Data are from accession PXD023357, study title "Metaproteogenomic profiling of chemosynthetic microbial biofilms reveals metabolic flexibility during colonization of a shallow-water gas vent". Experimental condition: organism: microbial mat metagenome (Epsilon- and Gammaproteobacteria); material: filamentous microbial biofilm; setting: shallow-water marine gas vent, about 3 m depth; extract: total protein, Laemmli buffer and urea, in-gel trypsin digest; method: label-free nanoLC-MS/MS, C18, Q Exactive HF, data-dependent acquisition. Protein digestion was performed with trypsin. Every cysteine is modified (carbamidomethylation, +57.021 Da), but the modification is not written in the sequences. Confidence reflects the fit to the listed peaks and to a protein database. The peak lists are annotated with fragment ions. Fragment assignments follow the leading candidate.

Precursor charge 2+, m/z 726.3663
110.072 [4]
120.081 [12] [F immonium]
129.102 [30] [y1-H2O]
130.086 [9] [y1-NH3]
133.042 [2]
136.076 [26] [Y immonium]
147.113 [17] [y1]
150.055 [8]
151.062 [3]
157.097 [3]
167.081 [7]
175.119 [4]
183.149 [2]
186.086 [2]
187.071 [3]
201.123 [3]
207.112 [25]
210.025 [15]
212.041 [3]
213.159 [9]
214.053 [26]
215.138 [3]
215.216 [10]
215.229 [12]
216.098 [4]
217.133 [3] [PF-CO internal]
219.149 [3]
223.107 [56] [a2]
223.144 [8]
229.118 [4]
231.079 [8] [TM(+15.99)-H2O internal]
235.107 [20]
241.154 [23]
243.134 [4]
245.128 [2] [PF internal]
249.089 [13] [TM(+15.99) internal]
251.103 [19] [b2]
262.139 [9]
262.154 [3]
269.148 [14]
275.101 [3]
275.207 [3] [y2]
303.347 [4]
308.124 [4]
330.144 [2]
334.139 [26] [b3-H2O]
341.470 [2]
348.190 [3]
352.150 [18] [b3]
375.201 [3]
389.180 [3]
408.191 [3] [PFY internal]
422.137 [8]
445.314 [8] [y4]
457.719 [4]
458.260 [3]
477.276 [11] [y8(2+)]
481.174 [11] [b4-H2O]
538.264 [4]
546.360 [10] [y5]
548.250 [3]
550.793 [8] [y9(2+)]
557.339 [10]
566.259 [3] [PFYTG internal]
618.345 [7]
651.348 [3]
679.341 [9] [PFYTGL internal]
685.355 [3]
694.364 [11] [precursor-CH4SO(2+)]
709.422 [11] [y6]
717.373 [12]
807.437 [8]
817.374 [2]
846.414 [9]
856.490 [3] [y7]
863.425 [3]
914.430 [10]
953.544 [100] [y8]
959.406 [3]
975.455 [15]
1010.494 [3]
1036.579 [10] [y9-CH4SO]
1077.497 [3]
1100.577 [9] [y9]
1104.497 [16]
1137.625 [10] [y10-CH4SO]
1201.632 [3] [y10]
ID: SYTM(+15.99)PFYTGLKK [almost certain]
Modifications: oxidation on M4; Formula: C68H102N14O19S; Theoretical neutral mass: 1450.7166 Da; Matched intensity: 54%; Bonds covered: 9 of 11; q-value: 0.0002; Measured neutral mass: 1450.718 Da
Likely also present: FVQYPGDDNALGR, 2+, precursor 726.35. Ions: y1 175.119, b3 375.201, b4 538.264, y8 817.374, y9 914.430, y10 1077.497